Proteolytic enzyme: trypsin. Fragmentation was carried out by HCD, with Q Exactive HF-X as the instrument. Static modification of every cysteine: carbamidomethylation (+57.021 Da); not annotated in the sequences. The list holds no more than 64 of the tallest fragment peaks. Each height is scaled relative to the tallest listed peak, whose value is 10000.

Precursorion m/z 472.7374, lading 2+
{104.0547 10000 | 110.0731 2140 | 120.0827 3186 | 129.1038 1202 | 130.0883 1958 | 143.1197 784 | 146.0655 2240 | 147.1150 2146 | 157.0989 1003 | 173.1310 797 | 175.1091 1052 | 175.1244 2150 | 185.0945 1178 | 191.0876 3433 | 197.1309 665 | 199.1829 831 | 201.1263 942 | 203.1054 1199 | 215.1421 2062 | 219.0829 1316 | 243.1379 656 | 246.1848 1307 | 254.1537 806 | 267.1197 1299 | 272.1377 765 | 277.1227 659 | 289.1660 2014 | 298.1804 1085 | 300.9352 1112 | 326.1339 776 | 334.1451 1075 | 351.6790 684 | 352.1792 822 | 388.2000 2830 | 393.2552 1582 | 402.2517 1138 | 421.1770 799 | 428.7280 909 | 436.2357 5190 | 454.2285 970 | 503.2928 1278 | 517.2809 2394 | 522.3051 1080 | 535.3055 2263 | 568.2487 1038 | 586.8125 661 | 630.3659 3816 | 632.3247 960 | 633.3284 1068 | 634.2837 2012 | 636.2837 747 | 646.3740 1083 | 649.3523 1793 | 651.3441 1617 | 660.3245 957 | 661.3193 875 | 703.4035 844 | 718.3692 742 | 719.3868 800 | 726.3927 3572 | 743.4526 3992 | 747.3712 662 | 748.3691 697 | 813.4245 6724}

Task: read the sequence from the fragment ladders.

The neutral mass calculated from the precursor m/z 472.7374 and charge 2+ is 943.460 Da.

y series, reading in from the C-terminus, initial value water plus a proton (19.018):
y1 147.1150: +128.0972 = K
y2 246.1848: +99.0698 = V
y3 393.2552: +147.0704 = F
y4 522.3051: +129.0499 = E
y6 726.3927: +204.0876 = tentatively F + G, order unknown
y7 813.4245: +87.0318 = S
Final y -> MH+: 131.04 = M

These steps get as far as MS<gap 204.0876>EFVK, leaving the gaps open.

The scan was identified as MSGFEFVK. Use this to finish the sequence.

204.0876: GF, 204.090 by calculation
Whole peptide: calculated 943.447 Da, measured 943.460.

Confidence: near certain
Fragment ions: [(104.0547, "immonium M"), (120.0827, "immonium F"), (129.1038, "y1-18"), (130.0883, "y1-17"), (147.1150, "y1"), (191.0876, "a2"), (219.0829, "b2"), (246.1848, "y2"), (334.1451, "int(GFE)"), (393.2552, "y3"), (421.1770, "int(SGFE)"), (522.3051, "y4"), (726.3927, "y6"), (813.4245, "y7")]
Further peaks fit a co-eluting peptide: TTLLDNLR, 2+, precursor 473.28. Ions: b2 203.1054, y3 402.2517, y4 517.2809, y5 630.3659, y6 743.4526